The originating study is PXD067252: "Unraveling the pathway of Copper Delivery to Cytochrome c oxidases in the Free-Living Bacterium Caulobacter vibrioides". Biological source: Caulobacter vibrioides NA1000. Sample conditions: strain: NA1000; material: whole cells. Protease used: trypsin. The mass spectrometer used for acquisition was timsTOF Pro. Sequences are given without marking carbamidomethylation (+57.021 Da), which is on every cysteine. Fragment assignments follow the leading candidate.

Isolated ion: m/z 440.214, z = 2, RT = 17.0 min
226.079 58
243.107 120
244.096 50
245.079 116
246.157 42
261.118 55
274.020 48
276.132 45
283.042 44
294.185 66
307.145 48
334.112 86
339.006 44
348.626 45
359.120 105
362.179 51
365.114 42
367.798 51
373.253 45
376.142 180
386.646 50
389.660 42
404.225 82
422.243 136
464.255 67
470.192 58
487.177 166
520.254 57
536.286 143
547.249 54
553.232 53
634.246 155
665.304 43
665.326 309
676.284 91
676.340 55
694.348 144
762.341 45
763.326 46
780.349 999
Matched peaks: int. EN = 244.096, int. DE = 245.079, y2 = 294.185, int. DEN = 359.120, y3 = 422.243, y4 = 536.286, y5 = 665.326, y6-H2O = 762.341, y6-NH3 = 763.326, y6 = 780.349
Potential peptides:
* VDENQFK	99%
Modified residues: none
Monoisotopic mass: 878.4134 Da
Matched intensity: 49%
Backbone bonds with an ion: 5 of 6
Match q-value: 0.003
Source protein: Aspartate--tRNA(Asp/Asn) ligase (aspS, Q9A734)
Position in protein: 439-445
Observed mass: 878.413 Da
Termini: one end was not made by the enzyme
Order not shown by the fragments: F6-K7